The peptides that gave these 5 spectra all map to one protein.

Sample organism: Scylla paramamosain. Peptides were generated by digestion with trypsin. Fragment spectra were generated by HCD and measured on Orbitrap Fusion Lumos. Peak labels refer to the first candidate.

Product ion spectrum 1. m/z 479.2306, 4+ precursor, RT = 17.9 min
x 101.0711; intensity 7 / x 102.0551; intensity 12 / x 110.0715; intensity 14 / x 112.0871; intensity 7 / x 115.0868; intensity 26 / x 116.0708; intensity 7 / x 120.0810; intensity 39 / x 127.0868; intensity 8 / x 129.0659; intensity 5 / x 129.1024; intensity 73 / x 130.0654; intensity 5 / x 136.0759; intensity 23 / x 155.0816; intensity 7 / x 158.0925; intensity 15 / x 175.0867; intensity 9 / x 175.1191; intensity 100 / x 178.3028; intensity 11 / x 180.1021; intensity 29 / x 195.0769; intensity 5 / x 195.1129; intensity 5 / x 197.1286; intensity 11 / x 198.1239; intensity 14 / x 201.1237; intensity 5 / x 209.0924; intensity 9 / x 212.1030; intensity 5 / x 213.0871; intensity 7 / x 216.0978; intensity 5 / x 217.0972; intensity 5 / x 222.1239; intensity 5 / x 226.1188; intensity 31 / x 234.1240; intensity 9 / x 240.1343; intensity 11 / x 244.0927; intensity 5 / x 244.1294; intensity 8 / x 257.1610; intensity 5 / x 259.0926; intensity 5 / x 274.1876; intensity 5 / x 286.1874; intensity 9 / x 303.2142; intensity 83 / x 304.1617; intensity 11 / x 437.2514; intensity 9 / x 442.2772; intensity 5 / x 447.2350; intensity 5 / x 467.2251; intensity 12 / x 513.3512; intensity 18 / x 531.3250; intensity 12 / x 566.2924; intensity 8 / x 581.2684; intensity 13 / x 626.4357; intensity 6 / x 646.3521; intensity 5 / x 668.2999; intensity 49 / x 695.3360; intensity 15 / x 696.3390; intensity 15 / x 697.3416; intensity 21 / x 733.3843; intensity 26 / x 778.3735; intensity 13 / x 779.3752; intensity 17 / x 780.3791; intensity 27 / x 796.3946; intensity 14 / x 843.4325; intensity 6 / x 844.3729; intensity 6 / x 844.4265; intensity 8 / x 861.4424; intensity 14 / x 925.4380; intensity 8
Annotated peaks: y1 +R = 175.1191; y2 +E = 304.1617; y3 +Y = 467.2251; y4 +N = 581.2684; y5 +S = 668.2999; y6 +K = 796.3946; y7 +E = 925.4380; y1-NH3 = 158.0925; y6-NH3 = 779.3752; a2 = 234.1240; immonium Q = 101.0711; immonium E = 102.0551; immonium R-NH3 = 112.0871; immonium F = 120.0810; immonium Y = 136.0759
Best match: NFDKQLNEEKSNYER - firm, 99%

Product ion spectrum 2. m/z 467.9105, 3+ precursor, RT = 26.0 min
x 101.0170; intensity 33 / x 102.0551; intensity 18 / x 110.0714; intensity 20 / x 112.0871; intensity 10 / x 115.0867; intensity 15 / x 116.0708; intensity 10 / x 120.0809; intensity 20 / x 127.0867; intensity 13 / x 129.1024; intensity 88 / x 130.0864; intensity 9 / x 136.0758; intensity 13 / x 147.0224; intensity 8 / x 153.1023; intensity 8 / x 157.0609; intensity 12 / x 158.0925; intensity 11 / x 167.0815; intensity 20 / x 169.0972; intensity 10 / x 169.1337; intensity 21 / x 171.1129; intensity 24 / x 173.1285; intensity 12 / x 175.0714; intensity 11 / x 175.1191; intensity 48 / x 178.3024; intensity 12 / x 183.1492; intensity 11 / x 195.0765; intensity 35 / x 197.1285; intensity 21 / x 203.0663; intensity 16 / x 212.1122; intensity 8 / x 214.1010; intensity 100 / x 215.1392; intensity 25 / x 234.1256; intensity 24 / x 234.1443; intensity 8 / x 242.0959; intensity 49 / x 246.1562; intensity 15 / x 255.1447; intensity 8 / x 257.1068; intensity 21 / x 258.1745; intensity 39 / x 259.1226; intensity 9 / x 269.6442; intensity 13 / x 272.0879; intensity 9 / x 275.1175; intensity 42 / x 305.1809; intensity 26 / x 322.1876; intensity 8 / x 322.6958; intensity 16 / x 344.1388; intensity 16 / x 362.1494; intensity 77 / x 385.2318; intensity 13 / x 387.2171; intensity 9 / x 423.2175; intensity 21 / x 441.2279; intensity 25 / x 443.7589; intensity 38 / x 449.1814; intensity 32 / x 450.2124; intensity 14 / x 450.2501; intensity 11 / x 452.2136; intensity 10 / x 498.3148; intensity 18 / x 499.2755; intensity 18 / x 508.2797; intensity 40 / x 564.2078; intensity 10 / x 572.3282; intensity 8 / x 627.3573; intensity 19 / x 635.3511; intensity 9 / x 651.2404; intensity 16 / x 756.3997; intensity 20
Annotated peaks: y1 +R = 175.1191; y2 +A = 246.1562; y4^2 +LR = 258.1745; y5^2 +E = 322.6958; y6^2 +E = 387.2171; y7^2 +L = 443.7589; y8^2 +E = 508.2797; y9^2 +K = 572.3282; y1-NH3 = 158.0925; y3-NH3 = 385.2318; y4-NH3 = 498.3148; y5-NH3 = 627.3573; y6-NH3 = 756.3997; y8-H2O^2 = 499.2755; b2-CH4SO = 195.0765; b4-CH4SO = 452.2136; immonium E = 102.0551; immonium R-NH3 = 112.0871
Best match: [-17.0265]-QM[+15.9949]KELEELRAR - firm, 99%

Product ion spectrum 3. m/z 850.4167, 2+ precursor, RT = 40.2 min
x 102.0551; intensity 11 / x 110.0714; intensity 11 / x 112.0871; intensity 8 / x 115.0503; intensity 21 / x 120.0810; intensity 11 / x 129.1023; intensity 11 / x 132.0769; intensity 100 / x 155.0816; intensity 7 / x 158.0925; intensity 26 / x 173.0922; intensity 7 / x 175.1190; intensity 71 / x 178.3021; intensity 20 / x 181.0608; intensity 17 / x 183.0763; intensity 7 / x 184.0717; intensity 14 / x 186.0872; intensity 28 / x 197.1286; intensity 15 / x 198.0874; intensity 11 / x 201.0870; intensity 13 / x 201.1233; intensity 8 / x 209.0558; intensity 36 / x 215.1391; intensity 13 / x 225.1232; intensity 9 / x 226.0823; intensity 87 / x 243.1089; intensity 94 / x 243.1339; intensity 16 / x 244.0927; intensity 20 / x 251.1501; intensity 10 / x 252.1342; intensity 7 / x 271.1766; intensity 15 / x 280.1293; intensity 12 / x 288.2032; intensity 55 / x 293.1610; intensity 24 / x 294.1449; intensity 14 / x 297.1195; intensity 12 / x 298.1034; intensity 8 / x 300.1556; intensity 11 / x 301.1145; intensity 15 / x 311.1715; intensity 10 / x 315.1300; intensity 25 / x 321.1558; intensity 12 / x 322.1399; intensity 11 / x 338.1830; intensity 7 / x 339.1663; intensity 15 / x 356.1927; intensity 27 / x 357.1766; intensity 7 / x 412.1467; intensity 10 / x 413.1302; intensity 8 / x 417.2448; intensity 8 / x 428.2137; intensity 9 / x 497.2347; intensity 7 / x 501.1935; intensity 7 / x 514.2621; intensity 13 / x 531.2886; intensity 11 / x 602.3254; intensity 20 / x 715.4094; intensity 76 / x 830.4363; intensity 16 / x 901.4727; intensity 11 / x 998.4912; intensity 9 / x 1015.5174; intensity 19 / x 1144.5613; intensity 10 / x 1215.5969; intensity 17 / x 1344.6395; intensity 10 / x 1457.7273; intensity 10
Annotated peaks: y1 +R = 175.1190; y2 +L = 288.2032; y3 +E = 417.2448; y4 +N = 531.2886; y5 +A = 602.3254; y6 +L = 715.4094; y7 +D = 830.4363; y8 +A = 901.4727; y9 +N = 1015.5174; y10 +E = 1144.5613; y11 +A = 1215.5969; y12 +E = 1344.6395; y13 +L = 1457.7273; b2 +NQ = 243.1089; b3 +L = 356.1927; y1-NH3 = 158.0925; y2-NH3 = 271.1766; y4-NH3 = 514.2621; y9-NH3 = 998.4912; b2-NH3 = 226.0823; b3-H2O = 338.1830; b3-NH3 = 339.1663; internal-EA-CO = 173.0922; internal-EA-H2O = 183.0763; internal-NA = 186.0872; internal-EA = 201.0870; internal-LE-CO = 215.1391; internal-LE-H2O = 225.1232; internal-LE = 243.1339; internal-EN = 244.0927; internal-AEN-H2O = 297.1195; internal-ADL = 300.1556; internal-NAD = 301.1145; internal-AEN = 315.1300; internal-NEL = 357.1766; internal-LANE = 428.2137; immonium E = 102.0551; immonium R-NH3 = 112.0871
Best match: NQLEAENADLANELR - firm, 99%

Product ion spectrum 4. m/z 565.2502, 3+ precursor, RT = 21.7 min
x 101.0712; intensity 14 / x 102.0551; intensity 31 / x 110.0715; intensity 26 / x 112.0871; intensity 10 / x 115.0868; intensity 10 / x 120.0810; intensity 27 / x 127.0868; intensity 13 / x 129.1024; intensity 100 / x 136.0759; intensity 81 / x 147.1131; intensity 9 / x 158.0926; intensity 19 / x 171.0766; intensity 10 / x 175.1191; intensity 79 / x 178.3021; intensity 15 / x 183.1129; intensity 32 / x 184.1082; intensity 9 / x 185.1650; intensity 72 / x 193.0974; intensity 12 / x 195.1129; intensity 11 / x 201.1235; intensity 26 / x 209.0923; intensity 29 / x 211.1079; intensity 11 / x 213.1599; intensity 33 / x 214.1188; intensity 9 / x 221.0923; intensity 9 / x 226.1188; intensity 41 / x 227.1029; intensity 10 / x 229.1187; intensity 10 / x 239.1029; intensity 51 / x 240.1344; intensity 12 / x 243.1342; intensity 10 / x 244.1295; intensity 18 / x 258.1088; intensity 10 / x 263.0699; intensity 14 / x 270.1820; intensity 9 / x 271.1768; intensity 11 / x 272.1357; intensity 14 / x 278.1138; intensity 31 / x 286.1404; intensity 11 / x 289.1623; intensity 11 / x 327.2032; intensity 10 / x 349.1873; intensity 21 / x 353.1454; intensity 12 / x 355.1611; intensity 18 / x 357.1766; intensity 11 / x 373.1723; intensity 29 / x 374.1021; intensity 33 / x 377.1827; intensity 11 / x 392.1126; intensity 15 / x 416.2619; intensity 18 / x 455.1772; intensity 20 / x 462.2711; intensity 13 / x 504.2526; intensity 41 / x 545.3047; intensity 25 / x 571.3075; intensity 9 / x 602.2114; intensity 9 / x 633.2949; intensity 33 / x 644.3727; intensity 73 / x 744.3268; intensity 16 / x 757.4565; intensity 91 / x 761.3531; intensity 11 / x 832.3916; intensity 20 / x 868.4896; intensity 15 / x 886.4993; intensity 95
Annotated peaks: y1 +R = 175.1191; y2 +N = 289.1623; y4 +SQ = 504.2526; y5 +E = 633.2949; y6 +Q = 761.3531; y7 +A = 832.3916; b2 +EV = 229.1187; y1-NH3 = 158.0926; y2-NH3 = 272.1357; y6-NH3 = 744.3268; b2-H2O = 211.1079; b4-H2O = 455.1772; b5-H2O = 602.2114; a1 = 102.0551; a2 = 201.1235; internal-EDM[+15.9949]-H2O = 374.1021; internal-EDM[+15.9949] = 392.1126; immonium Q = 101.0712; immonium R-NH3 = 112.0871
Best match: EVEDM[+15.9949]LEAQESQNR - firm, 99%
Probable co-eluting peptide: DKEIVEQLR, 2+, precursor 565.31. Ions: b2 = 244.1295; b3 = 373.1723; y3 = 416.2619; y4 = 545.3047; y5 = 644.3727; y6 = 757.4565; y7 = 886.4993

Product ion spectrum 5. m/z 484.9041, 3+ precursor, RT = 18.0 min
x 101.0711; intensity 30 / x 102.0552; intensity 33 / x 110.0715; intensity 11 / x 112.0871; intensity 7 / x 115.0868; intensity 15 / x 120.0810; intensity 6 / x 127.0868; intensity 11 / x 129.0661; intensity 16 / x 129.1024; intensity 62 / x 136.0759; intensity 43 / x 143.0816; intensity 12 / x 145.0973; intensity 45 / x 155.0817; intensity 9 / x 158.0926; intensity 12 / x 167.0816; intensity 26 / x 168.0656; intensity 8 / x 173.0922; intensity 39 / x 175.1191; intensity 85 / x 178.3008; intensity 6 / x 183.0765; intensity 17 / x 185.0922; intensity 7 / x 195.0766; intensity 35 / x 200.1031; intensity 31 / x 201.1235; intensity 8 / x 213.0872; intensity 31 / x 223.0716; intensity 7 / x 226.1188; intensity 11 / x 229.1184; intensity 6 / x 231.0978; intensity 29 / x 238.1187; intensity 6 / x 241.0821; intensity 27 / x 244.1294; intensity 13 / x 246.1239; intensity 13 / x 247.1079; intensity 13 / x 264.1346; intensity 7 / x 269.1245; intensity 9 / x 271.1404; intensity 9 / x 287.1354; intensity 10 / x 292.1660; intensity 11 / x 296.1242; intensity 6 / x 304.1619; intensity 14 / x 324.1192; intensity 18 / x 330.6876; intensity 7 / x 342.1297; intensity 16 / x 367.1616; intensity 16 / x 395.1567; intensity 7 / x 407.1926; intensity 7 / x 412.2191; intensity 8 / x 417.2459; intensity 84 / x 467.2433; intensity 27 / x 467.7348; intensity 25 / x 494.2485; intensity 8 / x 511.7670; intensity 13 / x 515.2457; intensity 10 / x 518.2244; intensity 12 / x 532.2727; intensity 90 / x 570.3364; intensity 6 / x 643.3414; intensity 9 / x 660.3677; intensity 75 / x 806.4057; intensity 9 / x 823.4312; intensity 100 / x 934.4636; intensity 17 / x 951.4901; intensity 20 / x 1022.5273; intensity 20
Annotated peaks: y1 +R = 175.1191; y2 +E = 304.1619; y3 +L = 417.2459; y4 +D = 532.2727; y5 +K = 660.3677; y5^2 = 330.6876; y6 +Y = 823.4312; y6^2 = 412.2191; y7 +Q = 951.4901; y8 +A = 1022.5273; y8^2 = 511.7670; y1-NH3 = 158.0926; y2-NH3 = 287.1354; y4-NH3 = 515.2457; y5-NH3 = 643.3414; y6-NH3 = 806.4057; y7-NH3 = 934.4636; y7-H2O^2 = 467.2433; y7-NH3^2 = 467.7348; b2-H2O = 241.0821; b3-H2O = 342.1297; a1 = 102.0552; a2 = 231.0978; internal-AA-CO = 115.0868; internal-AA = 143.0816; internal-TA-CO = 145.0973; internal-TA-H2O = 155.0817; internal-TA = 173.0922; internal-AQ = 200.1031; internal-DL-CO = 201.1235; internal-DL = 229.1184; internal-KD = 244.1294; internal-AAQ = 271.1404; internal-YK = 292.1660; internal-YKD = 407.1926; immonium Q = 101.0711; immonium R-NH3 = 112.0871; immonium Y = 136.0759
Best match: EETAAQYKDLER - firm, 99%

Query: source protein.
Myosin motor domain-containing protein (O3P69_018921, A0AAW0SHC1).